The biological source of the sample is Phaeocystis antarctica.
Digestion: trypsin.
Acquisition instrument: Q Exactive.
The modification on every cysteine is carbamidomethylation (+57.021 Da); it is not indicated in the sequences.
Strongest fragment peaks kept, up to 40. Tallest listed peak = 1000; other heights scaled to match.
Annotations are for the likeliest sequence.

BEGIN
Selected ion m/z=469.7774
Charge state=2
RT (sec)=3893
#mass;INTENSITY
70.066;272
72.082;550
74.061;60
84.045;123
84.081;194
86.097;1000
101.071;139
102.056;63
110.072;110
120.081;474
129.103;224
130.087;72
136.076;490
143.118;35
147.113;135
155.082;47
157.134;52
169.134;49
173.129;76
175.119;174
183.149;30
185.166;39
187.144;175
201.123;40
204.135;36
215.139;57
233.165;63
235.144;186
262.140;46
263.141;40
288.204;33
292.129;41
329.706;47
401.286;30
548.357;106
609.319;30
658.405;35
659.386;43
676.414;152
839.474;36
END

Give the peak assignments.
{"175.119": "y(1) +R", "288.204": "y(2) +L", "401.286": "y(3) +L", "548.357": "y(4) +F", "676.414": "y(5) +Q", "839.474": "y(6) +Y", "263.141": "b(2) +VY", "659.386": "y(5)-NH3", "235.144": "a(2)", "292.129": "int(YQ)", "72.082": "imm(V)", "84.045": "imm(Q-NH3)", "86.097": "imm(L/I)", "101.071": "imm(Q)", "120.081": "imm(F)", "136.076": "imm(Y)"}

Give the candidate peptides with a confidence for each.
VYQFLLR (99%)